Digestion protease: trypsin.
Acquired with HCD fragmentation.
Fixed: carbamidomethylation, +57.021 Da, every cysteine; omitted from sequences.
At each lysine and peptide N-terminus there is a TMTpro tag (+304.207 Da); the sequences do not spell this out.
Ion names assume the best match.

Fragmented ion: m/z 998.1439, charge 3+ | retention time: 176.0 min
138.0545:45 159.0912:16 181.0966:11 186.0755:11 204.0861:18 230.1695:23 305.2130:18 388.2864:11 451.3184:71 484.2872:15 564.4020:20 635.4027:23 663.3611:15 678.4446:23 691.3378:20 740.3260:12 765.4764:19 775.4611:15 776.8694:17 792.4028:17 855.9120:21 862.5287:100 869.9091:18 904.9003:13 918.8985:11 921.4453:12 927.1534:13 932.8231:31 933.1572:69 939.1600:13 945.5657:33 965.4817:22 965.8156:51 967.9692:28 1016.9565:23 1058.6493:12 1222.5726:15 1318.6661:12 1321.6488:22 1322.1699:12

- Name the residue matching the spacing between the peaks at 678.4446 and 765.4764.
  The observed gap, 87.0318, agrees with the residue mass of serine (S), 87.0320.

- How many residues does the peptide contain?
  18 residues.

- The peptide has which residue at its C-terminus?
  Lysine [K].

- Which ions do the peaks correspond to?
  451.3184 -> y1, 564.4020 -> y2, 678.4446 -> y3, 765.4764 -> y4, 862.5287 -> y5, 484.2872 -> b3^2+, 740.3260 -> b7^2+, 918.8985 -> b11^2+, 945.5657 -> y6-H3PO4, 1058.6493 -> y7-H3PO4, 691.3378 -> b7-H3PO4^2+, 776.8694 -> b10-H3PO4^2+, 869.9091 -> b11-H3PO4^2+, 1016.9565 -> b13-H3PO4^2+, 1222.5726 -> b17-H3PO4^2+, 965.4817 -> prec-H3PO4^3+, 159.0912 -> imm(W), 305.2130 -> tag ion, 965.8156 -> prec-H3PO4^3+ isotope

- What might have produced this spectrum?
  KDDS(+79.97)DDDGGGWIT(+79.97)PSNIK (confidence 99%)

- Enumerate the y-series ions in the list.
  y1, y2, y3, y4 and y5.

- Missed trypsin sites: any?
  The peptide has 1, after K1.